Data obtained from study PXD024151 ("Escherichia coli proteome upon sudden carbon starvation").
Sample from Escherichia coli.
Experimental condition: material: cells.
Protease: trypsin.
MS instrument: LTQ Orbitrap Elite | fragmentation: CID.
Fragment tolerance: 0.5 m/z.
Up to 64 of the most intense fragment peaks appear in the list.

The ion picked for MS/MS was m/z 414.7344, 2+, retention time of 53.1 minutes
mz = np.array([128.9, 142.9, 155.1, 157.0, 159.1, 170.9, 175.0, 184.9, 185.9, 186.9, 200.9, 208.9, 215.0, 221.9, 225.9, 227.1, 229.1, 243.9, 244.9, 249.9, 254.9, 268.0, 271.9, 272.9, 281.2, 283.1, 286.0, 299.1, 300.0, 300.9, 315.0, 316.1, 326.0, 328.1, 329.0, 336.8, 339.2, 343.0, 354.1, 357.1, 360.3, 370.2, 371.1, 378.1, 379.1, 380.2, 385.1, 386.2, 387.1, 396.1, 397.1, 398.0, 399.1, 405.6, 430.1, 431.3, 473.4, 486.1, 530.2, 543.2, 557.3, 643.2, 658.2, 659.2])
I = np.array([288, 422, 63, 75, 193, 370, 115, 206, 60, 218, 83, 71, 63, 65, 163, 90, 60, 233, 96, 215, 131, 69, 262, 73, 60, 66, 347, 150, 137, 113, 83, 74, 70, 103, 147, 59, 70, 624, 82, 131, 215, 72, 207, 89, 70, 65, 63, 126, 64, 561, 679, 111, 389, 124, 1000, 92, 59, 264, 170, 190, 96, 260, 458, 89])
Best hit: GIDISAPR
Assignment confidence: 0.99
Modified residues: none
Calculated mass: 827.4501 Da
Precursor mass error: +5.0 ppm
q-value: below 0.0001
Organism: Escherichia coli
Order not shown by the fragments: none
Fragment assignments: 175.0 (y1), 271.9 (y2), 343.0 (y3), 430.1 (y4), 543.2 (y5), 658.2 (y6), 386.2 (y7 2+), 170.9 (b2), 286.0 (b3), 399.1 (b4), 486.1 (b5), 557.3 (b6), 157.0 (y1-H2O), 326.0 (y3-NH3), 268.0 (b3-H2O), 142.9 (a2), 371.1 (a4), 405.6 (precursor-H2O 2+), 431.3 (y4 M+1), 659.2 (y6 M+1)